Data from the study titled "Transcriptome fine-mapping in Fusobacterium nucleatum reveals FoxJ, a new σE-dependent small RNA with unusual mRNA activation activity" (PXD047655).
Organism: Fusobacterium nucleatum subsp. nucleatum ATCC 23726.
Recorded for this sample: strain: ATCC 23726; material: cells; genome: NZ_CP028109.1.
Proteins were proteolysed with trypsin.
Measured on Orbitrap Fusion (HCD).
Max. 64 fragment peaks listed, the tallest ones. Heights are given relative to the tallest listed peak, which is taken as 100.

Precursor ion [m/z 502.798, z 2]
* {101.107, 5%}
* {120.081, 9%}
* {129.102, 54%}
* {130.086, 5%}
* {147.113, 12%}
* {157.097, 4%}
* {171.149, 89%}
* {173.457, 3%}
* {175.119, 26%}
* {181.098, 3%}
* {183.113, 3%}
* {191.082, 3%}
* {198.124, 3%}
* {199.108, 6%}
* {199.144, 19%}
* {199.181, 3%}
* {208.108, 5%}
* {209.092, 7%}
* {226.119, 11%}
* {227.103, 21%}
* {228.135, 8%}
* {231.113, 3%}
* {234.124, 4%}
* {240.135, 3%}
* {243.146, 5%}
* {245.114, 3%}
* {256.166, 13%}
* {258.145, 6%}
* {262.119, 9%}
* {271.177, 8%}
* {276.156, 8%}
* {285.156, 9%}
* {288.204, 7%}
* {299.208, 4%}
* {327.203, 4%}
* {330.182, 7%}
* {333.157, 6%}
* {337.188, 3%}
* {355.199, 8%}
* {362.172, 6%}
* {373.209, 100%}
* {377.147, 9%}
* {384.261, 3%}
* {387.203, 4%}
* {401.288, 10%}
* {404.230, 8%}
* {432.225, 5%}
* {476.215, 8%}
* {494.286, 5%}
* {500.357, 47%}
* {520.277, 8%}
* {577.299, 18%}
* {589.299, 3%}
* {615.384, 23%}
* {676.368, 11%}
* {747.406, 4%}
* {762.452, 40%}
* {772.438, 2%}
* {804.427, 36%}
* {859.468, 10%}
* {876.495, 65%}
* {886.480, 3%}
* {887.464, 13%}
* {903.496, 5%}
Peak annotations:
- a1, 101.107
- immonium F, 120.081
- y1, 175.119
- b2-NH3, 226.119
- int. NF-CO, 234.124
- b2, 243.146
- int. NF, 262.119
- y2-NH3, 271.177
- y2, 288.204
- int. FDV, 362.172
- int. NFD, 377.147
- y3-NH3, 384.261
- y3, 401.288
- int. NFDV, 476.215
- precursor-NH3^2, 494.286
- y4, 500.357
- y5, 615.384
- y6, 762.452
- y7-NH3, 859.468
- y7, 876.495
Hits:
* KNFDVIIR (confident)
Monoisotopic mass: 1003.5815 Da | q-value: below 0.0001 | Protein's organism: Fusobacterium nucleatum | Measured neutral mass: 1003.581 Da
Looks chimeric with: VVGAVGFPEK (2+, m/z 501.79): y1 147.113, b2 199.144, b3 256.166, y2 276.156, b4 327.203, y3 373.209, y4 520.277, y5 577.299, y6 676.368, y7 747.406, y8 804.427, y9 903.496